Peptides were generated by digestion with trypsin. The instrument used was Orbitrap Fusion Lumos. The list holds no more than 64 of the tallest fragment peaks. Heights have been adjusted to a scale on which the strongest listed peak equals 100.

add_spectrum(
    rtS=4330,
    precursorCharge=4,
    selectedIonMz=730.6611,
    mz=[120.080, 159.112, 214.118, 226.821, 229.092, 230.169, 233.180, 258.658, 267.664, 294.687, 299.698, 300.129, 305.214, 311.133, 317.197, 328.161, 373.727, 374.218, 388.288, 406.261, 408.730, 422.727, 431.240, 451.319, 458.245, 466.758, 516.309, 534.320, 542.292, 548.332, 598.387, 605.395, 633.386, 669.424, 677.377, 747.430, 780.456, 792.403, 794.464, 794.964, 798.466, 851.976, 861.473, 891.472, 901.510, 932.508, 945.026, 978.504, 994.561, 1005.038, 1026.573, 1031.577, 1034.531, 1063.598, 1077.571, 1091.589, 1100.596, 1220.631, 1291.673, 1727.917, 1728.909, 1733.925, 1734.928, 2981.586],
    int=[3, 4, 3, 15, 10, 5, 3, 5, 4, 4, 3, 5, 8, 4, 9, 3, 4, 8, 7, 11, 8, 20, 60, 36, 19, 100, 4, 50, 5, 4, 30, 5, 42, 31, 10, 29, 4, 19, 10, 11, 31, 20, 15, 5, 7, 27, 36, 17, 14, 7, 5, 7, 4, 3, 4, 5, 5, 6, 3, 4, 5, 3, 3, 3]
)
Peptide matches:
1) [+304.2071]-TQVNNAVSVDEK[+304.2071]DIEAFK[+304.2071] - confident
Chemical formula: C110[13C]21H214N26[15N]6O41
Cleavages seen: 16 of 17
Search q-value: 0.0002
Measured neutral mass: 2918.615 Da
Residues the ladder does not order: E11-K12
Identified fragments: 451.319 = y1 | 598.387 = y2 | 299.698 = y2^2 | 669.424 = y3 | 798.466 = y4 | 1026.573 = y6 | 794.464 = y8^2 | 851.976 = y9^2 | 901.510 = y10^2 | 945.026 = y11^2 | 994.561 = y12^2 | 406.261 = b1 | 534.320 = b2 | 633.386 = b3 | 747.430 = b4 | 861.473 = b5 | 932.508 = b6 | 1031.577 = b7 | 1005.038 = b13^2 | 780.456 = y4-18 | 516.309 = b2-18 | 1100.596 = b8-18 | 605.395 = a3 | 214.118 = int VN | 229.092 = int NN | 300.129 = int NNA | 328.161 = int VNN | 548.332 = int K[+304.2071]D | 677.377 = int DEK[+304.2071] | 792.403 = int DEK[+304.2071]D | 120.080 = immonium F | 305.214 = whole tag | 794.964 = y8^2+i